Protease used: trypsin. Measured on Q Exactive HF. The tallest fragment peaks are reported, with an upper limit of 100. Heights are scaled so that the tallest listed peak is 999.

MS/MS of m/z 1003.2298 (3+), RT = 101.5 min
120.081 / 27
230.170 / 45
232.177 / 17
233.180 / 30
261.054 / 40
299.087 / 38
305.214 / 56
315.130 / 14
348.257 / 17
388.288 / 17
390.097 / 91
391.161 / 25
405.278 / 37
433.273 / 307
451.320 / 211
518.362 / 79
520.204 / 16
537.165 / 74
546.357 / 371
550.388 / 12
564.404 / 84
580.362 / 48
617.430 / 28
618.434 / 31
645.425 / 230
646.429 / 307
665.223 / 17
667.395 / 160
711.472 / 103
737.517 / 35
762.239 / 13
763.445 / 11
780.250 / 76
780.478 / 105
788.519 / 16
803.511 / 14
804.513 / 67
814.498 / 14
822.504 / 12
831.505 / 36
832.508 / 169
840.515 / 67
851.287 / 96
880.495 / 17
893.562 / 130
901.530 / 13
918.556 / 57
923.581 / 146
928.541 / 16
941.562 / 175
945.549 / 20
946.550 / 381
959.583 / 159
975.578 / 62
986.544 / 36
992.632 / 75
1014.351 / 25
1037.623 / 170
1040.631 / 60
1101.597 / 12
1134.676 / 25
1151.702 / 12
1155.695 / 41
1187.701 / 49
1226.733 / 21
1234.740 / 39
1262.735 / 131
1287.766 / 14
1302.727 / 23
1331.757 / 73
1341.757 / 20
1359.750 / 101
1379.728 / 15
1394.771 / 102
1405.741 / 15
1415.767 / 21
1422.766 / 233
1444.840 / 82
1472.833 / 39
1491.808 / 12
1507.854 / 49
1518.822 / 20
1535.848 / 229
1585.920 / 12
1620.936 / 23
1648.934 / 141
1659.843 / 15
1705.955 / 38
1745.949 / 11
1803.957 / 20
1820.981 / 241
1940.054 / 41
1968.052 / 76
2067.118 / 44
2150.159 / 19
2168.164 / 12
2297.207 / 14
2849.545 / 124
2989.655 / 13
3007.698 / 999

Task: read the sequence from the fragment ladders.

Since the precursor at m/z 1003.2298 has charge 3+, its neutral mass is 3006.668 Da.

For the y series, read from the C-terminus and start from water plus a proton (19.018):
y1 451.320: +432.302 = K(+304.21)
y2 564.404: +113.084 = L/I
y3 711.472: +147.068 = F
y4 840.515: +129.043 = E
y5 941.562: +101.047 = T
y6 1040.631: +99.069 = V
y7 1187.701: +147.070 = F
y8 1302.727: +115.026 = D
y9 1359.750: +57.023 = G
y10 1472.833: +113.083 = L/I
y11 1585.920: +113.087 = L/I
y12 1745.949: +160.029 = C(+57.02)
Delta mass, final y ion to intact peptide (MH+): 1261.73 = residues not identified by this step

Starting from a proton (1.007), the b series reads from the N-terminus:
b1 737.517: +736.510 = K(+304.21) with the terminal +304.21
b ion 923.581: +186.064 = maybe W, or A + D, or E + G; order not shown
b ion 1037.623: +114.042 = N
b ion 1134.676: +97.053 = P
b ion 1262.735: +128.059 = Q
b ion 1422.766: +160.031 = C(+57.02)
b ion 1535.848: +113.082 = L/I
b ion 1648.934: +113.086 = L/I
b ion 1705.955: +57.021 = G
b ion 1820.981: +115.026 = D
b ion 1968.052: +147.071 = F
b ion 2067.118: +99.066 = V
b ion 2168.164: +101.046 = T
b ion 2297.207: +129.043 = E
Taking water and the last b ion from MH+ leaves 692.46 = residues not identified by this step

These steps get as far as (tmtpro)-K(tmtpro)[186.064]NPQC(cam)LLGDFVTEFLK(tmtpro), leaving the gaps open. Mass does not tell L from I, so L stands for either.

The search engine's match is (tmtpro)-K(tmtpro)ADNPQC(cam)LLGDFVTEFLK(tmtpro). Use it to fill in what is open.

- AD: calculated 186.064, observed 186.064
The whole peptide comes to 3006.667 Da, against 3006.668 measured.

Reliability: 0.99
Assignments: 120.081 imm. F, 305.214 whole tag, 451.320 y1, 564.404 y2, 711.472 y3, 737.517 b1, 822.504 y4-18, 840.515 y4, 923.581 b3, 941.562 y5, 1037.623 b4, 1040.631 y6, 1134.676 b5, 1187.701 y7, 1234.740 a6, 1262.735 b6, 1302.727 y8, 1359.750 y9, 1394.771 a7, 1405.741 b7-17, 1422.766 b7, 1472.833 y10, 1507.854 a8, 1518.822 b8-17, 1535.848 b8, 1585.920 y11, 1620.936 a9, 1648.934 b9, 1705.955 b10, 1745.949 y12, 1803.957 b11-17, 1820.981 b11, 1940.054 a12, 1968.052 b12, 2067.118 b13, 2150.159 b14-18, 2168.164 b14, 2297.207 b15